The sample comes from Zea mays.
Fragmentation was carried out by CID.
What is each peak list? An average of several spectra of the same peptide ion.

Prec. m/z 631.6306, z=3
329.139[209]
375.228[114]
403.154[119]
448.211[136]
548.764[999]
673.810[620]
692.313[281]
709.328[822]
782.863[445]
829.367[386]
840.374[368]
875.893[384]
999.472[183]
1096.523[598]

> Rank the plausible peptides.
AAADFASYPGLHSDDTVR (0.99)

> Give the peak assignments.
329.14 [b4], 375.23 [y3], 548.76 [y10²⁺], 673.81 [y12²⁺], 692.31 [y6], 709.33 [y13²⁺], 782.86 [y14²⁺], 829.37 [y7], 840.37 [y15²⁺], 875.89 [y16²⁺], 999.47 [y9], 1096.52 [y10]

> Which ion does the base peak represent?
The m/z 548.764 peak is y10²⁺, meaning the last 10 residues (PGLHSDDTVR), charge 2+.

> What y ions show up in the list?
y3, y6, y7, y9, y10, y12, y13, y14, y15 and y16.